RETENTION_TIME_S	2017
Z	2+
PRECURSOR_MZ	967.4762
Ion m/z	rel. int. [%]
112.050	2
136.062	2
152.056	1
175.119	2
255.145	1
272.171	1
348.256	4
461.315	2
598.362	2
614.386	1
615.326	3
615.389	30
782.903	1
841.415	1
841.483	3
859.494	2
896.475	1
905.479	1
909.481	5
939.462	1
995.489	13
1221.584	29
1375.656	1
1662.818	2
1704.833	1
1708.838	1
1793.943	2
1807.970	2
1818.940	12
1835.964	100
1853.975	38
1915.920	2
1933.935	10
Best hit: [TMTpro]-RAT[Phospho]PEPGPESGQAPR
Certainty: almost certain
Not ruled out: nothing close
Chemical formula: C72[13C]7H130N23[15N]2O29P
Monoisotopic mass: 1932.9379 Da
Backbone bonds with an ion: 7 of 14
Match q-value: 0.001
Protein match: C2 calcium-dependent domain containing 4C (C2cd4c, A0ABK0LDH7)
Assigned peaks: 175.119 y1, 255.145 y2-NH3, 272.171 y2, 461.315 b1, 615.326 y6, 615.389 b3-H3PO4, 782.903 b13-H3PO4 2+, 841.415 y8, 841.483 b5-H3PO4, 939.462 b5, 995.489 y10, 1221.584 y12, 1375.656 y14-H3PO4, 1933.935 precursor

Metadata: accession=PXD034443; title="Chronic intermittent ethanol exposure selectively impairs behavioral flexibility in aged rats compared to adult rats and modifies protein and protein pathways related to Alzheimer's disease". Material from Rattus norvegicus was analysed. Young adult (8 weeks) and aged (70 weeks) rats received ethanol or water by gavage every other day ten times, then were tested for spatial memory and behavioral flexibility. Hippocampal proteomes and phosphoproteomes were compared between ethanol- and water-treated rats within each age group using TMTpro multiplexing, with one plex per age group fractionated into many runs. Experimental condition: material: hippocampus; time: aged (70 weeks old at start); extract: phosphopeptide enrichment; tmt mix: ethanol gavage and water gavage rats; fraction: 11. Digestion of the proteins employed trypsin. The instrument used was Q Exactive HF.